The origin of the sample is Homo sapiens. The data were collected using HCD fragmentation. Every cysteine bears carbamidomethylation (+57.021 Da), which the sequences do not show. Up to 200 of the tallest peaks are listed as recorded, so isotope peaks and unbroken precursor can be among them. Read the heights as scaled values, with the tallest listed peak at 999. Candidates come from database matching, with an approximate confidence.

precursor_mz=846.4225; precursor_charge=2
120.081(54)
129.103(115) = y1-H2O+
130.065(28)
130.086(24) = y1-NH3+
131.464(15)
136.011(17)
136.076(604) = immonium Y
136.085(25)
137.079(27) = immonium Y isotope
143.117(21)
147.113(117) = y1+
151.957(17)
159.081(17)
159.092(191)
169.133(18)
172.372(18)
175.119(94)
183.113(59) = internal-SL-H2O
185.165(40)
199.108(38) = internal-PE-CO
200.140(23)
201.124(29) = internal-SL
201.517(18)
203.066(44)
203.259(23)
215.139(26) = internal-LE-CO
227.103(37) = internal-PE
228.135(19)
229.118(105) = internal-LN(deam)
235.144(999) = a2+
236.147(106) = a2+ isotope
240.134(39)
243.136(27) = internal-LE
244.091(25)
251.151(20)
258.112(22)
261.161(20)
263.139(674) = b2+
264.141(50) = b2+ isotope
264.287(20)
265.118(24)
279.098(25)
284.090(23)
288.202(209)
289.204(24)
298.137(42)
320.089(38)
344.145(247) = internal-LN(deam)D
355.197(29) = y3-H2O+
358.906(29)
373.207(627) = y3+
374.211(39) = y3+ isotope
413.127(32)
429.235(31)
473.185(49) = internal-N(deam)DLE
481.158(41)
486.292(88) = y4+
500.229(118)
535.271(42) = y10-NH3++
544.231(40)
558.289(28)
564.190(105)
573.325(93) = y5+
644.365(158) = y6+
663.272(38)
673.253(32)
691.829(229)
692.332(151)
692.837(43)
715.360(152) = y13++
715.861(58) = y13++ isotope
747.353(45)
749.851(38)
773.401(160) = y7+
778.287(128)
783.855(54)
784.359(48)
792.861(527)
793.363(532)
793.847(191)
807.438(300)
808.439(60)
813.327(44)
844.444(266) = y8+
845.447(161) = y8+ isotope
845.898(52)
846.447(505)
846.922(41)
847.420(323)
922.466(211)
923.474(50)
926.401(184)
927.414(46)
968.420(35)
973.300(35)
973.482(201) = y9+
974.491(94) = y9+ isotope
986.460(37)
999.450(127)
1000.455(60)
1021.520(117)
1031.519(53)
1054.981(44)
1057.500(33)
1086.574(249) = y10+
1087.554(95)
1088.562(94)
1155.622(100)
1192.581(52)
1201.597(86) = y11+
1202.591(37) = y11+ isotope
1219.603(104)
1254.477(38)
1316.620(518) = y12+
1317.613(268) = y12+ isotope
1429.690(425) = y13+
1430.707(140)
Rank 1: YVLN(deam)DLEAEASLPEK
Certainty: firm
Close rivals: none in contention
Cleavages seen: 12 of 14